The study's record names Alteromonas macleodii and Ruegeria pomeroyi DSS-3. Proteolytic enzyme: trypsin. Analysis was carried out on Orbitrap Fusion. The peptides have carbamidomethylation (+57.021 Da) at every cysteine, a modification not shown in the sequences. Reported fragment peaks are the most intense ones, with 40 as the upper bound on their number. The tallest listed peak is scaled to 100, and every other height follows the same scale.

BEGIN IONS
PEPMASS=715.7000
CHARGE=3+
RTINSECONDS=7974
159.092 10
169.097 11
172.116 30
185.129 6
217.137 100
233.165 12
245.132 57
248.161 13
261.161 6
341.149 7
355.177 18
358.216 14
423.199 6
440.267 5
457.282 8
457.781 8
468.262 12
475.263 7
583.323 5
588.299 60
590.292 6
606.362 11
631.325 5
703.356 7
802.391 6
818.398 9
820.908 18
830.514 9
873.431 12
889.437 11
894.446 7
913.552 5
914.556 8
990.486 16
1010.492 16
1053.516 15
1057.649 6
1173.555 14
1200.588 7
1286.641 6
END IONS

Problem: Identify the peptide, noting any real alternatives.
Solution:
#1 MIIFPAWLYHAVDPNETK: 99%

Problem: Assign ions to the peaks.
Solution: 159.092 = immonium W, 169.097 = PA internal, 217.137 = a2, 233.165 = IF-28 internal, 245.132 = b2, 248.161 = y2, 261.161 = IF internal, 355.177 = PAW internal, 358.216 = b3, 423.199 = HAVD internal, 468.262 = PAWL internal, 588.299 = y5, 631.325 = PAWLY internal, 802.391 = y7, 820.908 = y14^2, 873.431 = y8, 894.446 = y15^2, 1010.492 = y9, 1173.555 = y10, 1286.641 = y11

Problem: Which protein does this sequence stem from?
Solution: Uncharacterized protein (SPO1996, Q5LRX5, Ruegeria pomeroyi), residues 243 to 260.

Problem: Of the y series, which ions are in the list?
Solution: y2, y5, y7, y8, y9, y10, y11, y14 and y15.

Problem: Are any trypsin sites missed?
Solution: There are none.

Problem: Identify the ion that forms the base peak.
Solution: The ion a2 accounts for m/z 217.137: the first 2 residues (MI), charge 1+, minus CO.